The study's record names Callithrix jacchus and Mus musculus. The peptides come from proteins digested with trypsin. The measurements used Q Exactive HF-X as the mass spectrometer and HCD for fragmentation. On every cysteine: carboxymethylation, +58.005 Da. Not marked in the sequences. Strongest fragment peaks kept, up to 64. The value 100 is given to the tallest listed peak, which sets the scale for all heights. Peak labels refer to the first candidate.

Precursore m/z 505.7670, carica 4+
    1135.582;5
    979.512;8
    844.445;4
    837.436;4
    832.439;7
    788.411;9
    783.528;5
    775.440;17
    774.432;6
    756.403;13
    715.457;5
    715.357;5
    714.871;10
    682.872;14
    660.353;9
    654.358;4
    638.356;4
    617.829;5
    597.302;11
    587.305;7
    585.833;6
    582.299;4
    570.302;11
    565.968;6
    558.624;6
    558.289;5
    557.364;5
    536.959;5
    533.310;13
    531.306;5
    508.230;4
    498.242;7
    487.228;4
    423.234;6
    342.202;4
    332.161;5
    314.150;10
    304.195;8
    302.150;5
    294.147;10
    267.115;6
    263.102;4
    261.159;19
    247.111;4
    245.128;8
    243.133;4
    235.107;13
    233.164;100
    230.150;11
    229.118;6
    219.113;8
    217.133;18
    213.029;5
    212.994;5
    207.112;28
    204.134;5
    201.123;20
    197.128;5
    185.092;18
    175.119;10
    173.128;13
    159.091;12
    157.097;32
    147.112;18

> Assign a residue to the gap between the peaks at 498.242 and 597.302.
Measured gap 99.060 versus residue mass 99.068: a match to valine (V).

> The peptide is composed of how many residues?
The peptide is 18 residues long.

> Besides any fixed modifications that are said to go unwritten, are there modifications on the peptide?
Reportable modification: yes; oxidation on M17.

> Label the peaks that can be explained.
147.11	y(1)
230.15	y(2)-CH4SO
233.16	a(2)
261.16	b(2)
294.15	y(2)
302.15	internal PFG
314.15	internal SPF-H2O
332.16	internal SPF
498.24	y(4)
533.31	y(5)-CH4SO
558.29	y(15)+++
558.62	y(15)+++ isotope
585.83	y(11)-CH4SO++
587.31	y(16)+++
597.30	y(5)
617.83	y(11)++
682.87	y(13)-CH4SO++
714.87	y(13)++
756.40	y(14)-CH4SO++
788.41	y(14)++

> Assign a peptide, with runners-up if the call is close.
FISPFGHGLRPVDVGFM(ox)K 99%

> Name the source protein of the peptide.
Septin-5 (Septin5, Q9Z2Q6, Mus musculus), residues 159 to 176; the same sequence is also encoded elsewhere (other genes: 3).

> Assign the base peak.
What appears at m/z 233.164 is a(2), namely the first 2 residues (FI), charge 1+, minus CO.